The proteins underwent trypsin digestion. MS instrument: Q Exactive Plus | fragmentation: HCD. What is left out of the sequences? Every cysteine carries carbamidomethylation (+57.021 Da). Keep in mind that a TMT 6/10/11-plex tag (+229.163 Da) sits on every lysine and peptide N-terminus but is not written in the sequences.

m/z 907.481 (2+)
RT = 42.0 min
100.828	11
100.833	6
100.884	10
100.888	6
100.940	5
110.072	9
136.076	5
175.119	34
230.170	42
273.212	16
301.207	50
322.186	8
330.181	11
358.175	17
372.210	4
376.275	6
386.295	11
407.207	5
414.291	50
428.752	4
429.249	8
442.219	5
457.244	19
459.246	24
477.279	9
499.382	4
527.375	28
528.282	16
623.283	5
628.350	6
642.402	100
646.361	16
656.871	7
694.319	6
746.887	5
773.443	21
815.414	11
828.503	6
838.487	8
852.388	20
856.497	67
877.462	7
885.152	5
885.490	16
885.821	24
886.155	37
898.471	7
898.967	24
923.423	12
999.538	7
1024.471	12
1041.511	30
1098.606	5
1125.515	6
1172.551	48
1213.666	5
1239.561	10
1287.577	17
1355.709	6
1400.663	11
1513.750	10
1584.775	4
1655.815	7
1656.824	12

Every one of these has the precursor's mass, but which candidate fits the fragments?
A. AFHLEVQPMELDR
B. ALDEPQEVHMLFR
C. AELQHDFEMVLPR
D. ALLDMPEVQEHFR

D fits best.

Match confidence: 0.99
Fragment annotation: {"Imm-H": 110.072, "y_1": 175.119, "cleaved tag": 230.170, "a_1": 273.212, "b_1": 301.207, "y_2": 322.186, "a_2": 386.295, "b_2": 414.291, "y_3-NH3": 442.219, "y_3": 459.246, "a_3": 499.382, "b_3": 527.375, "b_4": 642.402, "b_11^2": 746.887, "b_5": 773.443, "y_6": 815.414, "parent-H2O^2": 898.471, "parent-NH3^2": 898.967, "b_7": 999.538, "y_8": 1041.511, "b_8": 1098.606, "y_9": 1172.551, "y_10": 1287.577, "b_10": 1355.709, "y_11": 1400.663, "y_12": 1513.750}